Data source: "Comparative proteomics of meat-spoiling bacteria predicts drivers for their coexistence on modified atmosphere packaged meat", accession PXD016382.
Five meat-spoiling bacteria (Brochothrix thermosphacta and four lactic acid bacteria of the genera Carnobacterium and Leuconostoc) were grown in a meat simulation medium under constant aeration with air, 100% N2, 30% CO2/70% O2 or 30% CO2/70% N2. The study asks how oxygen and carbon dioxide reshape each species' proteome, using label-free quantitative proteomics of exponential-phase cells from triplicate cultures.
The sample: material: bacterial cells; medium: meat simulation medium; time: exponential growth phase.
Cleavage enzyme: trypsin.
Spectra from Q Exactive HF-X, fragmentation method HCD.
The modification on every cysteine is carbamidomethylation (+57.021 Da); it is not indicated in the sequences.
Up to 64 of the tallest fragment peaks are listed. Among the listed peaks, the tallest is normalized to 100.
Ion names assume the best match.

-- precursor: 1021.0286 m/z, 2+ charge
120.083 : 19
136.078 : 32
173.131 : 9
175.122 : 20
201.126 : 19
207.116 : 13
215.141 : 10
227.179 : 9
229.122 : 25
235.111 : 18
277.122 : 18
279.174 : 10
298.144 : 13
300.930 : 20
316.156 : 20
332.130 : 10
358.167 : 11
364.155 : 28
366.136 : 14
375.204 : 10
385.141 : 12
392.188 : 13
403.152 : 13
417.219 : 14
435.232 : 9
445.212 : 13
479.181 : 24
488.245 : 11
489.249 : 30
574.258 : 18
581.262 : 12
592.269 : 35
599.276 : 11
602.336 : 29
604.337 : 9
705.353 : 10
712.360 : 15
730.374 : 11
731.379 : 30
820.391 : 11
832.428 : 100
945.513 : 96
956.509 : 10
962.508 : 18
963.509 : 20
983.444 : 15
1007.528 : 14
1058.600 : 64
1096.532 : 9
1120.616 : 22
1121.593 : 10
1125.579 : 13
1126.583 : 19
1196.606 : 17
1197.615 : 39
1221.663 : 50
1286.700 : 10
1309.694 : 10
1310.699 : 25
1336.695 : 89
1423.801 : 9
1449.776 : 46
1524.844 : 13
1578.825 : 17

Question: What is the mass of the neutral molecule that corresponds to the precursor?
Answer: M = (m/z − 1.00728) × 2 = 2040.043 Da.

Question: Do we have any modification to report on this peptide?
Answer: No, none.

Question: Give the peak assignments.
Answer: imm F at 120.08, imm Y at 136.08, y(1) at 175.12, a(2) at 201.13, internal-SF-CO at 207.12, internal-IT at 215.14, internal-LI at 227.18, b(2) at 229.12, internal-SF at 235.11, internal-FE at 277.12, b(3)-H2O at 298.14, b(3) at 316.16, internal-EID at 358.17, internal-SFE at 364.16, y(3) at 375.20, internal-IDY at 392.19, b(4)-H2O at 445.21, internal-DSFE at 479.18, y(4) at 489.25, b(5)-H2O at 574.26, b(5) at 592.27, y(5) at 602.34, b(6) at 705.35, y(6) at 731.38, b(7) at 820.39, y(7) at 832.43, y(8) at 945.51, b(8) at 983.44, y(9) at 1058.60, b(9) at 1096.53, y(10) at 1221.66, y(11) at 1336.70, y(12) at 1449.78, y(13) at 1578.83

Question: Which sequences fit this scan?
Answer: LDSFEIDYLITEINAER 0.99
Further peaks fit a co-eluting peptide: EGTDITLIAYGAMVQESLK (2+), giving b(4) at 403.15, y(5) at 604.34, b(7) at 730.37, y(9) at 962.51, y(10) at 1125.58, y(12) at 1309.69